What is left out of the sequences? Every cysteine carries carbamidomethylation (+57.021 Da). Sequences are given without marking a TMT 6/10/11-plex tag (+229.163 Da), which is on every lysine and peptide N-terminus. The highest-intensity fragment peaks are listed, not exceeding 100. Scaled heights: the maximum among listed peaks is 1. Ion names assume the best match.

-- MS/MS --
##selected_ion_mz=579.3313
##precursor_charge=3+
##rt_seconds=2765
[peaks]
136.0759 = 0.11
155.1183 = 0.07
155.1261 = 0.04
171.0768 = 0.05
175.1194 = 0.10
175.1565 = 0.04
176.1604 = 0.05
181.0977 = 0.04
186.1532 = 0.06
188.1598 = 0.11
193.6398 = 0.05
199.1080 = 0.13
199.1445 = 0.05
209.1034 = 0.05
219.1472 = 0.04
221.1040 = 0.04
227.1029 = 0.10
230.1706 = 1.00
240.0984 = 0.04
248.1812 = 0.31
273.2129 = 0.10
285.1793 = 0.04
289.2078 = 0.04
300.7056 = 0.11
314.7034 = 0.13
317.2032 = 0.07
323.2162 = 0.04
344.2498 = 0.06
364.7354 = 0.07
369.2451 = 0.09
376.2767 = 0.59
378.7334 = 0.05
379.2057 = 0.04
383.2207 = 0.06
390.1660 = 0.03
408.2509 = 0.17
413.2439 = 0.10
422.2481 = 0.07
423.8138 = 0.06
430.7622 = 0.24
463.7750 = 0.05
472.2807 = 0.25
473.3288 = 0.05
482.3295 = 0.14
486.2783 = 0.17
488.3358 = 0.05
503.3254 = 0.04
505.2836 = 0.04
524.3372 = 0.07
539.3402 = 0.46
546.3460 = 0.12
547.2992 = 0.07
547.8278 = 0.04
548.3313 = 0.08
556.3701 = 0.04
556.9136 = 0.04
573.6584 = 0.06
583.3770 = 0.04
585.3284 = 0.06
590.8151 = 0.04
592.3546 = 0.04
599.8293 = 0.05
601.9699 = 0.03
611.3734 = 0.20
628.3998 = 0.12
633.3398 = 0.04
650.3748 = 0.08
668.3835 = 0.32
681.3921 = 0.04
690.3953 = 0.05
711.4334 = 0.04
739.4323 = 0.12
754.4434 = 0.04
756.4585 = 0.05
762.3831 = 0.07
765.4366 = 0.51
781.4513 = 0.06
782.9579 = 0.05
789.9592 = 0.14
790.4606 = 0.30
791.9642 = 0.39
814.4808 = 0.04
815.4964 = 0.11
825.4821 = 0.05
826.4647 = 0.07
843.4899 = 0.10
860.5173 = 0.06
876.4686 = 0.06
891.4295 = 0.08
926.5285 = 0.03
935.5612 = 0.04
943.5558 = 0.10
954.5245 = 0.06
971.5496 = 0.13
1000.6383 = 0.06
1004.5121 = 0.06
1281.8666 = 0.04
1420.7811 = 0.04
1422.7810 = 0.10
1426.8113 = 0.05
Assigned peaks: 376.2767 [y1 +K], 539.3402 [y2 +Y], 668.3835 [y3 +E], 765.4366 [y4 +P], 383.2207 [y4^2], 193.6398 [b1^2 +R], 628.3998 [b3 +LE], 314.7034 [b3^2], 756.4585 [b4 +Q], 378.7334 [b4^2], 843.4899 [b5 +S], 422.2481 [b5^2], 971.5496 [b6 +Q], 486.2783 [b6^2], 650.3748 [y3-H2O], 876.4686 [y5-NH3], 482.3295 [b2-NH3], 611.3734 [b3-NH3], 739.4323 [b4-NH3], 825.4821 [b5-H2O], 826.4647 [b5-NH3], 413.2439 [b5-H2O^2], 954.5245 [b6-NH3], 590.8151 [b8-NH3^2], 815.4964 [a5], 943.5558 [a6], 573.6584 [precursor-NH3^3], 390.1660 [internal-PEY], 136.0759 [imm. Y], 230.1706 [tag ion]
Call: RLEQSQPEYK
Probability correct: 99%
Next best: none found
Mods: only the fixed ones
Precursor error: +2.9 ppm
Intensity explained: 49%
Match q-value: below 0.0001
Observed mass: 1734.972 Da

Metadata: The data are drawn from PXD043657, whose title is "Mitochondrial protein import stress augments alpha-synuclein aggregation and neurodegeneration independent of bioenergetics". Organism(s): Mus musculus. The proteins had been digested by trypsin. Instrument used: Orbitrap Fusion Lumos.